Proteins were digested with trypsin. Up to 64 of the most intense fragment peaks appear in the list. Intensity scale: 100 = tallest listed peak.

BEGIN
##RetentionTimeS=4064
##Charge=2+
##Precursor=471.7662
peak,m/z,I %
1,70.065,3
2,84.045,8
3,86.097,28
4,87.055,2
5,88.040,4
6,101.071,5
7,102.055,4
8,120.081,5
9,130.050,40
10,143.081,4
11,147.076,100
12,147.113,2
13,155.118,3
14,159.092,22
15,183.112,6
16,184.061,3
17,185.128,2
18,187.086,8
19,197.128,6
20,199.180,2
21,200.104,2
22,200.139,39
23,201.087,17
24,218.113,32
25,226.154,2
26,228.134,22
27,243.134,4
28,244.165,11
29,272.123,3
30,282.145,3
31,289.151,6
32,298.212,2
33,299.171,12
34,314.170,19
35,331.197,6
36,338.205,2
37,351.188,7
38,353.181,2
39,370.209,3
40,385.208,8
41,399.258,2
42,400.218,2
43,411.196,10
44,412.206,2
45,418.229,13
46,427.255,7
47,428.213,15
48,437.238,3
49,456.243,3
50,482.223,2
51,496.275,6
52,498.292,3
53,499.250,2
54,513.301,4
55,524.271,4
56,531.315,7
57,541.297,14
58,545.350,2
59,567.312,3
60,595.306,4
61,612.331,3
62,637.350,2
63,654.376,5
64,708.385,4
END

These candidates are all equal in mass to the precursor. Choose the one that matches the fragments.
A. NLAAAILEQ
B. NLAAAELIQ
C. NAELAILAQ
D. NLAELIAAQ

D fits best. The counts of b and y ions that match are 4 for A, 4 for B, 6 for C and 8 for D.

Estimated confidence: 0.99
Fragment ions: [(147.076, "y1"), (130.050, "y1-NH3"), (200.139, "a2"), (218.113, "y2"), (86.097, "Imm-L/I"), (228.134, "b2"), (314.170, "int LAE"), (201.087, "y2-NH3"), (428.213, "b4"), (541.297, "b5"), (299.171, "b3"), (84.045, "Imm-E-H2O"), (385.208, "y4-NH3"), (427.255, "int LAEL"), (289.151, "y3"), (101.071, "Imm-Q"), (654.376, "b6"), (143.081, "int AA"), (524.271, "b5-NH3"), (513.301, "a5"), (243.134, "int EL"), (102.055, "Imm-E"), (708.385, "b7-NH3"), (498.292, "y5-NH3"), (282.145, "b3-NH3"), (272.123, "y3-NH3"), (185.128, "int LA"), (200.104, "y2-H2O"), (637.350, "b6-NH3"), (87.055, "a1"), (298.212, "int LIA"), (400.218, "a4")]